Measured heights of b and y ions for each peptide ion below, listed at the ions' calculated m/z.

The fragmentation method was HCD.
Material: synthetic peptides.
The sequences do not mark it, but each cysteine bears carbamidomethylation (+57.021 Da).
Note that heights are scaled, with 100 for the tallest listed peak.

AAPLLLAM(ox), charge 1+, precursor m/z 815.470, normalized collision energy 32
143.081: 1 [b2]
166.053: 40 [y1]
237.090: 44 [y2]
240.134: 34 [b3]
350.174: 32 [y3]
353.218: 70 [b4]
463.258: 21 [y4]
466.302: 100 [b5]
576.343: 2 [y5]
579.386: 56 [b6]
650.424: 13 [b7]
673.395: 51 [y6]

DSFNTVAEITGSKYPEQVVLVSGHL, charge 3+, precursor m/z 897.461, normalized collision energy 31
132.102: 10 [y1]
203.066: 21 [b2]
269.161: 55 [y2]
326.182: 28 [y3]
350.135: 14 [b3]
413.214: 79 [y4]
512.283: 41 [y5]
565.225: 31 [b5]
589.332: 17 [y11^2]
625.367: 55 [y6]
724.435: 45 [y7]
734.912: 14 [y13^2]
757.362: 14 [b14^2]
806.938: 21 [y15^2]
823.504: 14 [y8]
857.462: 52 [y16^2]
864.373: 10 [b8]
914.004: 38 [y17^2]
951.562: 14 [y9]
978.525: 28 [y18^2]
1014.044: 100 [y19^2]
1063.578: 41 [y20^2]
1080.605: 10 [y10]
1114.102: 10 [y21^2]
1171.124: 21 [y22^2]
1177.658: 72 [y11]
1340.721: 14 [y12]

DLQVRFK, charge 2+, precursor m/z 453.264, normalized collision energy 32
147.113: 5 [y1]
229.118: 15 [b2]
294.181: 5 [y2]
339.208: 9 [y5^2]
357.177: 6 [b3]
395.750: 13 [y6^2]
450.282: 17 [y3]
549.351: 57 [y4]
612.346: 6 [b5]
677.409: 100 [y5]
759.415: 2 [b6]
790.493: 2 [y6]

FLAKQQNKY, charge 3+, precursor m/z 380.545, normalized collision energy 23
182.081: 3 [y1]
261.160: 7 [b2]
310.176: 1 [y2]
358.708: 1 [b6^2]
404.719: 6 [y6^2]
424.219: 1 [y3]
440.238: 100 [y7^2]
496.780: 49 [y8^2]
552.278: 1 [y4]
680.336: 5 [y5]

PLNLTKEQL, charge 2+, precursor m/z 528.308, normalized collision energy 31
132.102: 22 [y1]
211.144: 76 [b2]
260.160: 14 [y2]
325.187: 67 [b3]
438.271: 12 [b4]
462.761: 13 [b8^2]
517.298: 37 [y4]
618.346: 63 [y5]
667.414: 10 [b6]
731.430: 30 [y6]
845.473: 100 [y7]
924.515: 11 [b8]
958.557: 38 [y8]

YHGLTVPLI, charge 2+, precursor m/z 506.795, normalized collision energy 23
132.102: 28 [y1]
245.186: 8 [y2]
301.130: 2 [b2]
336.179: 2 [b6^2]
342.239: 68 [y3]
384.706: 60 [b7^2]
441.248: 5 [b8^2]
471.235: 3 [b4]
572.283: 4 [b5]
671.351: 100 [b6]
768.404: 5 [b7]
881.488: 44 [b8]

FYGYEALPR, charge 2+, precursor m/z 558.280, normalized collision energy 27
175.119: 14 [y1]
272.172: 14 [y2]
311.139: 23 [b2]
368.160: 13 [b3]
456.293: 30 [y4]
585.336: 19 [y5]
748.399: 11 [y6]
805.420: 100 [y7]
968.484: 12 [y8]

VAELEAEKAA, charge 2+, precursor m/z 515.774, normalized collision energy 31
161.092: 10 [y2]
171.113: 100 [b2]
289.187: 40 [y3]
300.155: 56 [b3]
413.239: 7 [b4]
418.230: 18 [y4]
471.251: 4 [b9^2]
489.267: 49 [y5]
542.282: 5 [b5]
618.309: 48 [y6]
731.393: 39 [y7]
860.436: 50 [y8]
931.473: 35 [y9]

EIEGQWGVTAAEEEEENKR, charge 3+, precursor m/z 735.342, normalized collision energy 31
175.119: 16 [y1]
243.134: 30 [b2]
303.214: 3 [y2]
338.175: 2 [y5^2]
372.177: 8 [b3]
417.257: 11 [y3]
429.198: 4 [b4]
531.739: 3 [y8^2]
546.299: 11 [y4]
567.257: 14 [y9^2]
602.776: 24 [y10^2]
653.299: 73 [y11^2]
675.342: 14 [y5]
702.834: 22 [y12^2]
731.344: 96 [y13^2]
804.385: 21 [y6]
824.384: 100 [y14^2]
888.413: 7 [y15^2]
916.924: 34 [y16^2]
933.427: 32 [y7]
981.445: 32 [y17^2]
1062.470: 42 [y8]
1133.507: 51 [y9]
1204.544: 32 [y10]
1305.592: 40 [y11]
1404.660: 3 [y12]
1461.682: 8 [y13]

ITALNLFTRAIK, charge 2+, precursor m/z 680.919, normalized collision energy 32
147.113: 28 [y1]
215.139: 34 [b2]
260.197: 9 [y2]
286.176: 30 [b3]
331.234: 4 [y3]
399.260: 7 [b4]
424.771: 1 [y7^2]
481.793: 11 [y8^2]
487.335: 9 [y4]
513.303: 13 [b5]
515.806: 18 [b9^2]
538.335: 21 [y9^2]
551.324: 8 [b10^2]
573.853: 36 [y10^2]
588.383: 22 [y5]
624.377: 52 [y11^2]
626.387: 6 [b6]
735.451: 69 [y6]
773.456: 2 [b7]
848.535: 50 [y7]
962.578: 100 [y8]
1030.604: 5 [b9]
1075.662: 40 [y9]
1101.641: 25 [b10]
1146.699: 53 [y10]
1214.726: 17 [b11]
1247.747: 14 [y11]

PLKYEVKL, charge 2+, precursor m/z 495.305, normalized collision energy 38
132.102: 29 [y1]
211.144: 61 [b2]
260.197: 100 [y2]
316.176: 5 [b5^2]
339.239: 37 [b3]
359.265: 35 [y3]
429.758: 5 [b7^2]
488.308: 32 [y4]
502.302: 37 [b4]
631.345: 50 [b5]
651.371: 38 [y5]
730.413: 30 [b6]
779.466: 66 [y6]

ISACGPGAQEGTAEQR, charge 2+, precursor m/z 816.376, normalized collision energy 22
303.178: 17 [y2]
432.191: 17 [b4]
572.273: 17 [y11^2]
600.784: 33 [y12^2]
661.326: 33 [y6]
680.799: 83 [y13^2]
714.324: 17 [b8]
716.318: 100 [y14^2]
759.834: 33 [y15^2]
790.369: 33 [y7]
918.428: 33 [y8]
1143.539: 50 [y11]
1200.560: 50 [y12]

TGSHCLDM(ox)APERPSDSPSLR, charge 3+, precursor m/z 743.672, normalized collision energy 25
383.167: 33 [b4]
543.198: 17 [b5]
559.320: 83 [y5]
620.818: 33 [y11^2]
729.854: 67 [y13^2]
771.309: 33 [b7]
787.367: 33 [y14^2]
835.849: 83 [b15^2]
843.909: 50 [y15^2]
923.925: 100 [y16^2]

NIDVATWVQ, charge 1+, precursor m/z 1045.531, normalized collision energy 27
246.145: 50 [y2]
343.161: 100 [b3]
442.230: 76 [b4]
513.267: 50 [b5]
533.272: 47 [y4]
614.314: 81 [b6]
800.394: 98 [b7]
899.462: 60 [b8]